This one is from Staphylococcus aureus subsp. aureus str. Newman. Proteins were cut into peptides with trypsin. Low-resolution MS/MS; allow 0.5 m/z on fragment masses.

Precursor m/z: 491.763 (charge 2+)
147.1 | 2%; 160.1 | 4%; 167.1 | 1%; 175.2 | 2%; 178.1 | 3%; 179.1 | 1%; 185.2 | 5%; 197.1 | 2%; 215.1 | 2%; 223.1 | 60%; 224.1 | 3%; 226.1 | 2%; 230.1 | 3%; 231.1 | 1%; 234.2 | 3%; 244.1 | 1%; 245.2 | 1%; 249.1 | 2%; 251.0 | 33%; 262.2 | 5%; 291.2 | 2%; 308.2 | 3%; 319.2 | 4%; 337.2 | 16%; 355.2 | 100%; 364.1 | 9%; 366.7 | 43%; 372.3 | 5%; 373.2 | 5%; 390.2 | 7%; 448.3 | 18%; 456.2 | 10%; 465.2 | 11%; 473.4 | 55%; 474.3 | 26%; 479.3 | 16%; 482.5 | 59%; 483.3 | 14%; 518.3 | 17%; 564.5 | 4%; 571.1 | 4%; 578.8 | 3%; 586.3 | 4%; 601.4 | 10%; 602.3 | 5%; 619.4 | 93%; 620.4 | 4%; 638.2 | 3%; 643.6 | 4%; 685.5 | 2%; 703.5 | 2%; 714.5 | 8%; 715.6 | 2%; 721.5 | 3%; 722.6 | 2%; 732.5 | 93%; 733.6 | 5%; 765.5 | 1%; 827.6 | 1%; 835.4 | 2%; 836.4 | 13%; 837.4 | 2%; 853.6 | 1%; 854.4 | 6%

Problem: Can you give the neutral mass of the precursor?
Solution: Applying (m/z − 1.00728) × 2 yields 981.511 Da.

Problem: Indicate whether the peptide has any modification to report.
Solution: None.

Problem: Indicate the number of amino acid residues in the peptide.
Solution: Peptide length = 8 residues.

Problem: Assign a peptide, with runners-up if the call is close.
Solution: SYITKQDK, probability 99%

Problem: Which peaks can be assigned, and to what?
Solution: 147.1 -> y1, 223.1 -> a2, 251.0 -> b2, 262.2 -> y2, 364.1 -> b3, 366.7 -> y6++, 390.2 -> y3, 448.3 -> y7++ or b4-NH3, 465.2 -> b4, 482.5 -> precursor-H2O++, 518.3 -> y4, 601.4 -> y5-H2O, 619.4 -> y5, 620.4 -> y5 13C, 714.5 -> y6-H2O, 715.6 -> y6-H2O 13C, 721.5 -> b6, 722.6 -> b6 13C, 732.5 -> y6, 733.6 -> y6 13C, 836.4 -> b7, 837.4 -> b7 13C